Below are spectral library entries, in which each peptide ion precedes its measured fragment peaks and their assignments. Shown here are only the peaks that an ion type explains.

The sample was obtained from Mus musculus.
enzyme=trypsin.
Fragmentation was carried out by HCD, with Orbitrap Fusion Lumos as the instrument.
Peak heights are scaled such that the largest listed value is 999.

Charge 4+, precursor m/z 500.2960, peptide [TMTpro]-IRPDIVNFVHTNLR
110.071 501 immonium H
120.081 512 immonium F
175.119 115 y1
239.114 41 int HT
305.215 101 cleaved tag
311.675 166 y5-H2O++
320.680 173 y5++
393.744 319 b4++
402.246 79 y3
418.299 87 b1
450.286 160 b5++
495.794 49 prec-H2O++++
496.043 47 prec-NH3++++
503.294 424 y4
556.842 999 b7++
622.341 122 y5-H2O
623.328 56 y5-NH3
630.377 382 b8++
640.353 660 y5
679.910 94 b9++
739.423 92 y6
886.487 40 y7
1000.533 56 y8
1112.675 101 b7
Conf.: confident

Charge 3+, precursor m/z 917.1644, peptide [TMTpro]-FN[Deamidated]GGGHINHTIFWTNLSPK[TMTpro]
110.071 164 immonium H
159.092 35 immonium W
224.114 48 int NH-CO
239.114 45 int HT
252.110 66 int NH
305.215 105 cleaved tag
422.215 39 int GHIN
424.289 42 a1
438.221 248 b6++
451.320 230 y1
452.284 131 b1
494.763 79 b7++
548.374 999 y2
551.785 210 b8++
567.311 383 b2
606.316 189 b3-H2O
617.396 43 y3-H2O
620.315 203 b9++
635.406 369 y3
661.833 396 b10-H2O++
670.839 185 b10++
718.375 123 b11-H2O++
727.382 73 b11++
738.376 142 b5
748.492 80 y4
792.401 47 b12-NH3++
800.916 94 b12++
847.439 105 a6
862.534 67 y5
875.434 234 b6
935.475 31 b14-H2O++
960.527 49 a7
963.581 120 y6
988.520 123 b7
1102.562 122 b8
1149.671 48 y7
1239.622 32 b9
1296.723 41 y8
Conf.: confident